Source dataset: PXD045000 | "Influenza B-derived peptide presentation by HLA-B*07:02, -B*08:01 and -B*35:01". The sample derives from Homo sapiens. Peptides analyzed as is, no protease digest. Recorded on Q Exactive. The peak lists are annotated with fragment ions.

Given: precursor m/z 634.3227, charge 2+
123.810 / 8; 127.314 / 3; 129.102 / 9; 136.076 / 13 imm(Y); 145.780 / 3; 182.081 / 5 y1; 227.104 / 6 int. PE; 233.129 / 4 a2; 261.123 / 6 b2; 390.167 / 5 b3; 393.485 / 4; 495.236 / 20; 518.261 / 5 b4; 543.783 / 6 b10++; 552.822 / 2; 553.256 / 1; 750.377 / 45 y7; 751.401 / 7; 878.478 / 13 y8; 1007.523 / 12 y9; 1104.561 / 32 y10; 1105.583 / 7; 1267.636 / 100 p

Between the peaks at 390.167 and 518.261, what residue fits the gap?
That is a gap of 128.094, so it matches lysine (K) (residue mass 128.095).

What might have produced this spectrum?
YPEKPSKGQAY [99%]

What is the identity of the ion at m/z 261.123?
The signal at m/z 261.123 is annotated b2: the first 2 residues (YP), charge 1+.

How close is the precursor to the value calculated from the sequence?
The m/z should be 634.3195 in theory, so the error is +5.0 ppm.

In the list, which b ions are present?
b2, b3, b4 and b10.

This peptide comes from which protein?
Protein BTG3 (BTG3, Q14201), residues 47 to 57.